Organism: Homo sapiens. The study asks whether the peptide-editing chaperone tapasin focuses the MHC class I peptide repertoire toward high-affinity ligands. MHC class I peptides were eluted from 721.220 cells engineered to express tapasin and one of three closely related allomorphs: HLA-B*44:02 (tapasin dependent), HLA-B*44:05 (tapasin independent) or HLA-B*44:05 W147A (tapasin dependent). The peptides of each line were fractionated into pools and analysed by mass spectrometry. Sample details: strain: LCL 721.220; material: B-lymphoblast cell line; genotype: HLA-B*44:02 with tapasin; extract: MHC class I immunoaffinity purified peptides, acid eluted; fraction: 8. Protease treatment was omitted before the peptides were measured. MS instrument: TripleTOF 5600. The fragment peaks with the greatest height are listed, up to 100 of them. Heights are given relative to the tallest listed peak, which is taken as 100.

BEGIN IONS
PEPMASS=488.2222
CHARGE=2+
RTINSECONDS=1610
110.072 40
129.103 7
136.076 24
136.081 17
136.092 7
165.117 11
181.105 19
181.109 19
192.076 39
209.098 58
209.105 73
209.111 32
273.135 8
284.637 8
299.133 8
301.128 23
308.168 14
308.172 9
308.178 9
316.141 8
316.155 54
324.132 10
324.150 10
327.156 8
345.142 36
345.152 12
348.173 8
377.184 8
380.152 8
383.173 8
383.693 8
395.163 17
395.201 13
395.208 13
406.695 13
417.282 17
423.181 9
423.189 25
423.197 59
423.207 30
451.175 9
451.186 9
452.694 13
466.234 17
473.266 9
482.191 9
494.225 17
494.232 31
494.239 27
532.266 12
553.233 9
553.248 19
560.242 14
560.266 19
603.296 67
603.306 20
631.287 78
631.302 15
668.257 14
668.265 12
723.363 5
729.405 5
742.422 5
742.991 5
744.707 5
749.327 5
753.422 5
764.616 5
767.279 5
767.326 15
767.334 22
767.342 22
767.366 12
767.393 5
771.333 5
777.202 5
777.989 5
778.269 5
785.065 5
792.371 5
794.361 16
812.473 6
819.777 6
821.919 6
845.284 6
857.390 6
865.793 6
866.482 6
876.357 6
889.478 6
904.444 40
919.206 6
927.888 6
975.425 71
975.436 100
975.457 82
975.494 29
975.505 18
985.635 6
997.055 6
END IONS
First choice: AHVDAHYY (near certain, 99%)
Mods: none
Calculated monoisotopic mass: 974.4246 Da
Intensity explained: 31%
Bonds covered: 7 of 7
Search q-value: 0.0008
Protein: Adenosine kinase (ADK, P55263)
Position in protein: 123-130
Assignments: 110.07 is imm(H), 136.08 is imm(Y), 181.11 is a2, 209.11 is b2, 308.17 is b3, 316.16 is b6++, 324.13 is int. DAH, 345.14 is y2, 395.21 is a4, 423.20 is b4, 452.69 is y7++, 494.24 is b5, 553.25 is y4, 631.30 is b6, 668.27 is y5, 749.33 is y6-H2O, 767.33 is y6, 794.36 is b7, 975.44 is prec